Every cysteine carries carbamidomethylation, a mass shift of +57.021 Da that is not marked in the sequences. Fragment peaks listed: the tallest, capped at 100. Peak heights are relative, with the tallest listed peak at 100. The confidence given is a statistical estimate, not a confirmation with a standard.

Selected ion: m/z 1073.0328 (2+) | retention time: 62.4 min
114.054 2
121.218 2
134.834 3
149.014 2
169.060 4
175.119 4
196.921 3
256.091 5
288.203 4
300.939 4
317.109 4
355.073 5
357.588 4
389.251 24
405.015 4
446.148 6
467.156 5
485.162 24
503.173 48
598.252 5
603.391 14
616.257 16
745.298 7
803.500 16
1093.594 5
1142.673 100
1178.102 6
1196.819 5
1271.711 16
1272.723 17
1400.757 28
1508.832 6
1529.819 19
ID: (ac)-SGSDGGLEEEPELSITLTLR [secure, 99%]
Modified residues: acetylation on the N-terminus | Elemental formula: C90H149N23O37 | Monoisotopic mass: 2144.0485 Da | Mass error: +1.2 ppm | Matched intensity: 86% | Bond coverage: 11 of 19 | From protein: Poly(rC)-binding protein 4 (PCBP4, P57723) | Residues: 2-21
Labelled peaks: {"b2-H2O": 169.06, "y1": 175.12, "b3-H2O": 256.09, "y2": 288.20, "internal-GSDG": 317.11, "y3": 389.25, "b5": 446.15, "b6-H2O": 485.16, "b6": 503.17, "b7-H2O": 598.25, "y5": 603.39, "b7": 616.26, "b8": 745.30, "y7": 803.50, "y10": 1142.67, "y11": 1271.71, "y11 isotope": 1272.72, "y12": 1400.76, "y13": 1529.82}

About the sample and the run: The biological material was derived from Homo sapiens. The peptides come from proteins digested with trypsin. Method used for fragmentation: HCD.